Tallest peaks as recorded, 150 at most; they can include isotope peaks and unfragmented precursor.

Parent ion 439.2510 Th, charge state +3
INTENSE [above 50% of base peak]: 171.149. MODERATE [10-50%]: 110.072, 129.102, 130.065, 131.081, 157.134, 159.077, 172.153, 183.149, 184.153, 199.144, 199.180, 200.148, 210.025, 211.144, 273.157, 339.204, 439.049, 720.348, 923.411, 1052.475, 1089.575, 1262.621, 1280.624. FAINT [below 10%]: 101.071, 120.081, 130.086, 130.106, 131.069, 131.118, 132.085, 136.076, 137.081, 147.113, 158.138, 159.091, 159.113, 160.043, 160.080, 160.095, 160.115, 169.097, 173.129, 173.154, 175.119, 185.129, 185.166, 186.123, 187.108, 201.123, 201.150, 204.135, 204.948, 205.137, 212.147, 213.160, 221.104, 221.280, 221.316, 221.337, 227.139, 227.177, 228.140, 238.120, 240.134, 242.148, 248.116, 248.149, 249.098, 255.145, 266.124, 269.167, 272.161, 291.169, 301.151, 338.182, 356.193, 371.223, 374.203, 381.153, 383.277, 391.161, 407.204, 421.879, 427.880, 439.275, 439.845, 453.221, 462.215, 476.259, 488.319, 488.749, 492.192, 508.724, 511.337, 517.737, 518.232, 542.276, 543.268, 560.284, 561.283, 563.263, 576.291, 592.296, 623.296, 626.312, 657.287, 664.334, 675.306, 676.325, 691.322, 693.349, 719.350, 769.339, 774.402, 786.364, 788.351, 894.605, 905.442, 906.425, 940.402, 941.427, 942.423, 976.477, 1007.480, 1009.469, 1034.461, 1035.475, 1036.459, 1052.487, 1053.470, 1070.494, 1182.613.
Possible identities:
1. LILAMERPTSGK, fairly confident, 90%
PTMs: none; Chemical formula: C57H102N16O17S; Calculated monoisotopic mass: 1314.7330 Da; Bond coverage: 7 of 11; Observed mass: 1314.731 Da; Order not shown by the fragments: E6-T9
Fragment assignments: y3-H2O+ (273.157), y1-H2O+ (129.102), a2+ (199.180), y10+ (1089.575), y1+ (147.113), y1-NH3+ (130.086), y2+ (204.135), y2-NH3+ (187.108), y9++ (488.749), y8+ (905.442), b2+ (227.177), y3-H2O++ (137.081), y1-H2O+ 13C (130.106), y4-H2O+ (374.203), y3+ (291.169), y9+ (976.477), y7+ (774.402), y2-H2O+ (186.123), y8++ (453.221), y2+ 13C (205.137)

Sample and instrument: Proteins were subjected to digestion with trypsin. The mass spectrometer was Orbitrap Fusion. The peak lists were processed by MaxQuant, which moves fragments of known charge to their 1+ m/z.